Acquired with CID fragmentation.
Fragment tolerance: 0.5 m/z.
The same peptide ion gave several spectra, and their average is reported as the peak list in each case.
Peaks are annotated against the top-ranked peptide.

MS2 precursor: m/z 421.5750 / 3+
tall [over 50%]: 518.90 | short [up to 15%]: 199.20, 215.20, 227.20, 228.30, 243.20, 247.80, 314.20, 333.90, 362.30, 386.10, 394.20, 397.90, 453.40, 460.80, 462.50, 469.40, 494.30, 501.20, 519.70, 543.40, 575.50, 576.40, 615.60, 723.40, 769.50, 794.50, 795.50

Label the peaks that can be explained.
  227.20 b2
  243.20 y2-17
  247.80 y4^2
  362.30 y7^2
  397.90 y8^2
  453.40 y9-18^2
  462.50 y9^2
  494.30 y4
  518.90 y10^2
  575.50 y11^2
  723.40 y7
  769.50 b8
  794.50 y8
  795.50 y8 M+1

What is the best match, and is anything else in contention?
1. LLLEAGGDPHIK - 0.99

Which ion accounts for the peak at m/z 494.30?
The ion observed at m/z 494.30 is y4. It represents the last 4 residues (PHIK), charge 1+.